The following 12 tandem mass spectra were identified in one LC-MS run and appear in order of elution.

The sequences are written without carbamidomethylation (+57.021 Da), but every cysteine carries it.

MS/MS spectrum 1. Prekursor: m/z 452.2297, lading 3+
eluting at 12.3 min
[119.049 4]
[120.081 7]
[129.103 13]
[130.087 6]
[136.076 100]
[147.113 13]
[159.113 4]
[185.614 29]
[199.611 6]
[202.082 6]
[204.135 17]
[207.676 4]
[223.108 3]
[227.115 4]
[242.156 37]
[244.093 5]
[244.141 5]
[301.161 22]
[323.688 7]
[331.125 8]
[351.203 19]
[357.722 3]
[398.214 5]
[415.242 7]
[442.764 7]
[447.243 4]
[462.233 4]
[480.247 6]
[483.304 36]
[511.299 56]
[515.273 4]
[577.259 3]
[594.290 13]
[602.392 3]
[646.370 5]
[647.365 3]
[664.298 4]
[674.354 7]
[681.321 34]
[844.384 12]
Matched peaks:
147.113	y1 +K
204.135	y2 +G
351.203	y3 +F
480.247	y4 +E
594.290	y5 +N
681.321	y6 +S
844.384	y7 +Y
244.141	b2 +SR
301.161	b3 +G
398.214	b4 +P
199.611	b4++
511.299	b5 +I
129.103	y1-H2O
130.087	y1-NH3
462.233	y4-H2O
577.259	y5-NH3
664.298	y6-NH3
227.115	b2-NH3
483.304	a5
202.082	internal SN
244.093	internal NE
331.125	internal SNE
120.081	imm. F
136.076	imm. Y
Ranking:
- SRGPIYSNEFGK [99%]
Precursor neutral mass: 1353.667 Da

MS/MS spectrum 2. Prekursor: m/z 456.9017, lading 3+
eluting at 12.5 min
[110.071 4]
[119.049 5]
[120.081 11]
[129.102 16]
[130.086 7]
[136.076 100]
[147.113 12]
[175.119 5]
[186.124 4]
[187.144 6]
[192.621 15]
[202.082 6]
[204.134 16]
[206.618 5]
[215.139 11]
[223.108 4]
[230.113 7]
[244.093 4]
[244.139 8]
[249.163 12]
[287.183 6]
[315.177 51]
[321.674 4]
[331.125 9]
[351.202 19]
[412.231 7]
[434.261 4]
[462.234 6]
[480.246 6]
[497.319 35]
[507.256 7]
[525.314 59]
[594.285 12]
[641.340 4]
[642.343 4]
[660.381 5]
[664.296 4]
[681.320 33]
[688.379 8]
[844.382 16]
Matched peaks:
147.113	y1 +K
204.134	y2 +G
351.202	y3 +F
480.246	y4 +E
594.285	y5 +N
681.320	y6 +S
844.382	y7 +Y
641.340	y11++
244.139	b2 +SR
315.177	b3 +A
412.231	b4 +P
206.618	b4++
525.314	b5 +I
688.379	b6 +Y
129.102	y1-H2O
130.086	y1-NH3
186.124	y2-H2O
462.234	y4-H2O
664.296	y6-NH3
287.183	a3
497.319	a5
660.381	a6
202.082	internal SN
244.093	internal NE
331.125	internal SNE
120.081	imm. F
136.076	imm. Y
Ranking:
- SRAPIYSNEFGK [99%]
Precursor neutral mass: 1367.683 Da

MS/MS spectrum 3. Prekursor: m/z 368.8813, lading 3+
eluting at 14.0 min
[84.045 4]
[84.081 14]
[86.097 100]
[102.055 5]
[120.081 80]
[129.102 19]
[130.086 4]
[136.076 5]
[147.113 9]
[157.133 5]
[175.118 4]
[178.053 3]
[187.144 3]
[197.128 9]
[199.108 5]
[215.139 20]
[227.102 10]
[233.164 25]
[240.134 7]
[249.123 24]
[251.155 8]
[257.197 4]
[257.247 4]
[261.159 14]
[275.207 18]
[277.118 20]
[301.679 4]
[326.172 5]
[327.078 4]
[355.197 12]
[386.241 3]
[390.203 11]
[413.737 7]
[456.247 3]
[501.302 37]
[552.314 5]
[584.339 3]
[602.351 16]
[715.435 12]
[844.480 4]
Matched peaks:
147.113	y1 +K
275.207	y2 +K
501.302	y4 +PE
251.155	y4++
602.351	y5 +T
301.679	y5++
715.435	y6 +I
844.480	y7 +E
261.159	b2 +LF
390.203	b3 +E
129.102	y1-H2O
130.086	y1-NH3
257.197	y2-H2O
386.241	y3-H2O
584.339	y5-H2O
413.737	y7-H2O++
233.164	a2
187.144	internal IT-CO
197.128	internal IT-H2O
199.108	internal TP
215.139	internal IT
227.102	internal PE
249.123	internal FE-CO
277.118	internal FE
355.197	internal PEK
456.247	internal TPEK
84.045	imm. E-H2O
84.081	imm. K-NH3
86.097	imm. L/I
102.055	imm. E
120.081	imm. F
Ranking:
- LFEITPEKK [99%]
Precursor neutral mass: 1103.622 Da

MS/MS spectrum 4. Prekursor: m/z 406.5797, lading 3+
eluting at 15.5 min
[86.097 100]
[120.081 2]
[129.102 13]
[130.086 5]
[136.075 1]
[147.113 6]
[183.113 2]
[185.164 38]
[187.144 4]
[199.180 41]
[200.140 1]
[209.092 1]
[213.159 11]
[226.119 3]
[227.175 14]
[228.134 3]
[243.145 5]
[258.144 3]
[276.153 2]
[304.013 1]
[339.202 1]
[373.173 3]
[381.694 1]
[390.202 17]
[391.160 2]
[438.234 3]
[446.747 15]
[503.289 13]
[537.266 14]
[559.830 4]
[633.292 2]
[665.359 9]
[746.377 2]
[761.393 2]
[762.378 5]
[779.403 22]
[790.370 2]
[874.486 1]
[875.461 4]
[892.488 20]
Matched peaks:
147.113	y1 +K
276.153	y2 +E
537.266	y4 +FN
665.359	y5 +K
779.403	y6 +N
892.488	y7 +L
446.747	y7++
503.289	y8++ +I
559.830	y9++ +L
213.159	b2 +VL
129.102	y1-H2O
130.086	y1-NH3
258.144	y2-H2O
373.173	y3-NH3
761.393	y6-H2O
762.378	y6-NH3
381.694	y6-NH3++
875.461	y7-NH3
438.234	y7-NH3++
185.164	a2
199.180	internal LI-CO
200.140	internal LN-CO
227.175	internal LI
228.134	internal LN
243.145	internal NK
391.160	internal FNE
86.097	imm. L/I
120.081	imm. F
Ranking:
- VLILNKFNEK [99%]
Precursor neutral mass: 1216.717 Da

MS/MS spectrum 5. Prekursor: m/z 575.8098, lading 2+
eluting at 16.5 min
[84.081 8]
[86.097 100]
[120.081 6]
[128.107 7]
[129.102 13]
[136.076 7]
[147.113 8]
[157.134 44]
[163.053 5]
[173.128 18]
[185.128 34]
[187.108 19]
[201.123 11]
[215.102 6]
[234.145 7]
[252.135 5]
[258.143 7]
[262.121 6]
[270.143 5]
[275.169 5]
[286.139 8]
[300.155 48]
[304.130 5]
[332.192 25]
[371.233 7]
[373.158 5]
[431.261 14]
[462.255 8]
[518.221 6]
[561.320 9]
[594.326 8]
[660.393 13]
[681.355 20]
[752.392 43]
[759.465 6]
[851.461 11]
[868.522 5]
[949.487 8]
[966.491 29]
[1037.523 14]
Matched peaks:
147.113	y1 +K
275.169	y2 +Q
332.192	y3 +G
431.261	y4 +V
594.326	y5 +Y
681.355	y6 +S
752.392	y7 +A
851.461	y8 +V
966.491	y9 +D
1037.523	y10 +A
185.128	b2 +LA
300.155	b3 +D
129.102	y1-H2O
258.143	y2-NH3
157.134	a2
187.108	internal DV-CO
215.102	internal DV
286.139	internal ADV
84.081	imm. K-NH3
86.097	imm. L/I
136.076	imm. Y
Ranking:
- LADVASYVGQK [99%]
Precursor neutral mass: 1149.605 Da

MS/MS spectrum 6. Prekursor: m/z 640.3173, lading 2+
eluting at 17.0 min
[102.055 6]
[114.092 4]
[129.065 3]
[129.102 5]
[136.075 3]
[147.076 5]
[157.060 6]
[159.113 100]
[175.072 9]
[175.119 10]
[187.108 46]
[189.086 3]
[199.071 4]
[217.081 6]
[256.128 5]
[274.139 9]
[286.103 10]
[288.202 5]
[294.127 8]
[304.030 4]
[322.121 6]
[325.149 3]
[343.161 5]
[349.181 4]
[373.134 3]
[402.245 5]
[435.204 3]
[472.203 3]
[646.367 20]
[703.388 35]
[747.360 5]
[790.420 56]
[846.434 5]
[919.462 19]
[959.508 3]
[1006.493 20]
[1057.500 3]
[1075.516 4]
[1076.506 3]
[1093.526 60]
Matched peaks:
175.119	y1 +R
288.202	y2 +L
402.245	y3 +N
646.367	y5 +PF
703.388	y6 +G
790.420	y7 +S
919.462	y8 +E
1006.493	y9 +S
1093.526	y10 +S
187.108	b2 +SV
274.139	b3 +S
1075.516	y10-H2O
1076.506	y10-NH3
256.128	b3-H2O
343.161	b4-H2O
472.203	b5-H2O
159.113	a2
147.076	internal SS-CO
157.060	internal SS-H2O
175.072	internal SS
189.086	internal SE-CO
199.071	internal SE-H2O
217.081	internal SE
102.055	imm. E
Ranking:
- SVSSESGPFNLR [99%]
Precursor neutral mass: 1278.620 Da

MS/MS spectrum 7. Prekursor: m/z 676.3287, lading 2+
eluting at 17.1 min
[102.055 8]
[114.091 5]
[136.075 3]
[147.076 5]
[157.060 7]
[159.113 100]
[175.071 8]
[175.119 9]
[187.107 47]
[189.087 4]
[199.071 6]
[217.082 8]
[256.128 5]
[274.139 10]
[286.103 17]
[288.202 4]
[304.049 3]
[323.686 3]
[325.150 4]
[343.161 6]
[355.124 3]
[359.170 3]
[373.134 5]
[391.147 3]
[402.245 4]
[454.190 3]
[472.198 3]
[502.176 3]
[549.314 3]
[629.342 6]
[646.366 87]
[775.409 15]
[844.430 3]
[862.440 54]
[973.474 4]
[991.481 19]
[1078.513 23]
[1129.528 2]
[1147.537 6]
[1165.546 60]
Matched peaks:
175.119	y1 +R
288.202	y2 +L
402.245	y3 +N
549.314	y4 +F
646.366	y5 +P
775.409	y6 +E
862.440	y7 +S
991.481	y8 +E
1078.513	y9 +S
1165.546	y10 +S
187.107	b2 +SV
274.139	b3 +S
629.342	y5-NH3
844.430	y7-H2O
973.474	y8-H2O
1147.537	y10-H2O
256.128	b3-H2O
343.161	b4-H2O
472.198	b5-H2O
159.113	a2
147.076	internal SS-CO
157.060	internal SS-H2O
175.071	internal SS
189.087	internal SE-CO
199.071	internal SE-H2O
217.082	internal SE
359.170	internal PFN
391.147	internal SSES
102.055	imm. E
Ranking:
- SVSSESEPFNLR [99%]
Precursor neutral mass: 1350.643 Da

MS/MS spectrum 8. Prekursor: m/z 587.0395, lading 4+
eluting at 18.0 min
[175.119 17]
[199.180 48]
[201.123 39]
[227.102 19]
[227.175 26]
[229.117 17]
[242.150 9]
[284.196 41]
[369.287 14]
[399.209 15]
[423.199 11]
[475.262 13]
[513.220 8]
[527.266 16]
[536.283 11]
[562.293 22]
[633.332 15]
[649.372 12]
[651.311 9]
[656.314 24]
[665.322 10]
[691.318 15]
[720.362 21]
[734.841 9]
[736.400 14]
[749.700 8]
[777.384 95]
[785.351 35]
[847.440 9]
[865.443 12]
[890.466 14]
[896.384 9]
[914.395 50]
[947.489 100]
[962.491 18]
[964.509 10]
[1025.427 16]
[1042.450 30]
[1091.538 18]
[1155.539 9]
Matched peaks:
175.119	y1 +R
399.209	y3 +SH
527.266	y4 +Q
656.314	y5 +E
785.351	y6 +E
914.395	y7 +E
1042.450	y8 +Q
1155.539	y9 +L
691.318	y11++ +PE
734.841	y12++ +S
229.117	b2 +VE
651.311	b6
964.509	b9 +IIS
896.384	y7-H2O
1025.427	y8-NH3
513.220	y8-NH3++
201.123	a2
423.199	internal DGLH
Ranking:
- VEDGLHIISPELQEEEQSHR [99%]
Precursor neutral mass: 2344.129 Da

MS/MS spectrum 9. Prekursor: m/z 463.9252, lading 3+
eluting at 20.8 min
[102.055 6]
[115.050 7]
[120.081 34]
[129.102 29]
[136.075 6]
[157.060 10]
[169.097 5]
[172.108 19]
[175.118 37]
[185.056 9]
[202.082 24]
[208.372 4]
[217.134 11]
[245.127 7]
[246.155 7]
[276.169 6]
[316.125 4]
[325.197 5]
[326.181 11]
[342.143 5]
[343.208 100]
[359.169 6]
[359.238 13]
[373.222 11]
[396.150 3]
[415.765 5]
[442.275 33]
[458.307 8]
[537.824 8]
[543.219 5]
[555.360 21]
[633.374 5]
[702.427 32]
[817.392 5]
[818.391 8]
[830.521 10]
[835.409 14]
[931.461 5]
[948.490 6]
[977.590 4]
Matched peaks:
175.118	y1 +R
246.155	y2 +A
343.208	y3 +P
172.108	y3++
442.275	y4 +V
555.360	y5 +L
702.427	y6 +F
830.521	y7 +K
415.765	y7++
977.590	y8 +F
537.824	y9++ +P
202.082	b2 +SN
316.125	b3 +N
835.409	b7
948.490	b8 +L
325.197	y3-H2O
326.181	y3-NH3
185.056	b2-NH3
396.150	b4-NH3
543.219	b5-NH3
817.392	b7-H2O
931.461	b8-NH3
169.097	internal PA
217.134	internal PF-CO
245.127	internal PF
276.169	internal FK
359.169	internal NPF
373.222	internal PFK
633.374	internal PFKFL
120.081	imm. F
Ranking:
- SNNPFKFLVPAR [99%]
Precursor neutral mass: 1388.754 Da

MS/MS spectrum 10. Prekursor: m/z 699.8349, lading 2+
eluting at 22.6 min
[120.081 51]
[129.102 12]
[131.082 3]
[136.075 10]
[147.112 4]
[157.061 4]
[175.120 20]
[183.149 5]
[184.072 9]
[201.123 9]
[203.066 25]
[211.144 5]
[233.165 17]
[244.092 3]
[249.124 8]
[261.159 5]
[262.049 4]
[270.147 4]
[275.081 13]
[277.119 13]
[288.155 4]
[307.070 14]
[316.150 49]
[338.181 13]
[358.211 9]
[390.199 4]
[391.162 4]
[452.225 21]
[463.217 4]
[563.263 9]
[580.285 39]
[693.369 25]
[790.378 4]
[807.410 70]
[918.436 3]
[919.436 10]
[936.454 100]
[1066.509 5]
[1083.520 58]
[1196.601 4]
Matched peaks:
175.120	y1 +R
338.181	y2 +Y
452.225	y3 +N
580.285	y4 +Q
693.369	y5 +L
807.410	y6 +N
936.454	y7 +E
1083.520	y8 +F
1196.601	y9 +L
203.066	b2 +SD
316.150	b3 +L
463.217	b4 +F
563.263	y4-NH3
790.378	y6-NH3
918.436	y7-H2O
288.155	a3
233.165	internal LF-CO
244.092	internal EN
249.124	internal FE-CO
261.159	internal LF
277.119	internal FE
390.199	internal LFE
391.162	internal FEN
120.081	imm. F
136.075	imm. Y
Ranking:
- SDLFENLQNYR [99%]
Precursor neutral mass: 1397.655 Da

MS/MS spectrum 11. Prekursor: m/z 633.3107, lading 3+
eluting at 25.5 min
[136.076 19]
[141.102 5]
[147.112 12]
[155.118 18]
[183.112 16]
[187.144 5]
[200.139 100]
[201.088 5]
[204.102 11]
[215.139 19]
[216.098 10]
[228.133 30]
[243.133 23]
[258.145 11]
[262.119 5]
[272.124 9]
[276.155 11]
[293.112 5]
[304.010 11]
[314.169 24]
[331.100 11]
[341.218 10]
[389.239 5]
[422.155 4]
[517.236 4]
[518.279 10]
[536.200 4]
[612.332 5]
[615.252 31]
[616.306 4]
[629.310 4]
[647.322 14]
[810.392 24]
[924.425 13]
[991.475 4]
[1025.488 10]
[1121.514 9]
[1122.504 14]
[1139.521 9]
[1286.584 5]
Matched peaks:
147.112	y1 +K
276.155	y2 +E
389.239	y3 +I
518.279	y4 +E
647.322	y5 +E
810.392	y6 +Y
924.425	y7 +N
1025.488	y8 +T
1139.521	y9 +N
1286.584	y10 +F
228.133	b2 +NI
341.218	b3 +L
612.332	b6 +EAA
258.145	y2-H2O
629.310	y5-H2O
1121.514	y9-H2O
1122.504	y9-NH3
200.139	a2
201.088	internal EA
215.139	internal LE-CO
216.098	internal NT
243.133	internal LE
262.119	internal FN
272.124	internal EAA
293.112	internal YE
314.169	internal LEA
422.155	internal YEE
536.200	internal NYEE
136.076	imm. Y
Ranking:
- NILEAAFNTNYEEIEK [99%]
Precursor neutral mass: 1896.910 Da

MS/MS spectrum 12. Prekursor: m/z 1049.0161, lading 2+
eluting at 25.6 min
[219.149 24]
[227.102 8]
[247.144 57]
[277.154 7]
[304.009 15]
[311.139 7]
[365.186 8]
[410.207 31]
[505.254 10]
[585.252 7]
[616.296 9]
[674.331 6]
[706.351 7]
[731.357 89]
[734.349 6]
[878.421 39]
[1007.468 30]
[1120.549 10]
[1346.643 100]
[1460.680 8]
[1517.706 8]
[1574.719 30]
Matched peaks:
505.254	y4
731.357	y6 +PE
878.421	y7 +F
1007.468	y8 +E
1120.549	y9 +I
1346.643	y11 +PE
1460.680	y12 +N
1517.706	y13 +G
1574.719	y14 +G
247.144	b2 +VF
410.207	b3 +Y
616.296	y5-H2O
734.349	b7-NH3
219.149	a2
227.102	internal PE
277.154	internal YL
311.139	internal FY
585.252	internal PETQE
Ranking:
- VFYLGGNPEIEFPETQEK [99%]
Precursor neutral mass: 2096.018 Da

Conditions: Digested with trypsin. How were the spectra acquired? On Q Exactive HF, using HCD.